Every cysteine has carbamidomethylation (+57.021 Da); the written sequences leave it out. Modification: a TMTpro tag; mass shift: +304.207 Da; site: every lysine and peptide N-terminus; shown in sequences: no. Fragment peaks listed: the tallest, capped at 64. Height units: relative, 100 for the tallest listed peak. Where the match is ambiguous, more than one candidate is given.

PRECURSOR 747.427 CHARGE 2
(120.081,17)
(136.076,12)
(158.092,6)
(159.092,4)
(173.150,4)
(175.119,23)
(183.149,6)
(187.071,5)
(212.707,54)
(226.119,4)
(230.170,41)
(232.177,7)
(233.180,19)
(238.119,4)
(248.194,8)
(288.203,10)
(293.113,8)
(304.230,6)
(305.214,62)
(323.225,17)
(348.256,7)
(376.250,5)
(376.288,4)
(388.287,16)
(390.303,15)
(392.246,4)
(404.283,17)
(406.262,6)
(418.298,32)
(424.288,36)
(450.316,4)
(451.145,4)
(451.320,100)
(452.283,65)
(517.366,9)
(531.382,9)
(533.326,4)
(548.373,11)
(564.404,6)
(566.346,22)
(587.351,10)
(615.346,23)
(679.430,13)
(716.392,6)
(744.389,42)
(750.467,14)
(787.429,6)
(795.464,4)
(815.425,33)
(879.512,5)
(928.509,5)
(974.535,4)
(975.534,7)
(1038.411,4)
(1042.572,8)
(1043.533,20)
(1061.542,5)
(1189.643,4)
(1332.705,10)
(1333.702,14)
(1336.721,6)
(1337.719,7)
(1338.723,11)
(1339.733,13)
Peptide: FYEALDK
Match confidence: high
Modified residues: only the fixed ones | Chemical formula: C58[13C]14H110N10[15N]4O19 | Backbone bonds with an ion: 6 of 6 | Protein: Long-chain-fatty-acid--CoA ligase ACSBG1 (Acsbg1, Q924N5) | Location: 106-112 | Species: Rattus norvegicus | Precursor neutral mass: 1492.839 Da | Order not shown by the fragments: none
Peak annotations: immonium F (120.081) | immonium Y (136.076) | int. YE (293.113) | intact tag (305.214) | a1+ (424.288) | y1+ (451.320) | b1+ (452.283) | y2+ (566.346) | a2+ (587.351) | b2+ (615.346) | y3+ (679.430) | a3+ (716.392) | b3+ (744.389) | y4+ (750.467) | a4+ (787.429) | b4+ (815.425) | y5+ (879.512) | b5+ (928.509) | y6+ (1042.572) | b6+ (1043.533)

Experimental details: The sample analysed here came from Rattus norvegicus. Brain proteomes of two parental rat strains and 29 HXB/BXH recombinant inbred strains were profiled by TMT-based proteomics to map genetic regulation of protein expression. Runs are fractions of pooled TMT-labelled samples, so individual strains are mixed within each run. Recorded for this sample: material: whole brain. The sample was digested using trypsin. Mass spectrometer: Orbitrap Fusion. Fragmentation method: HCD.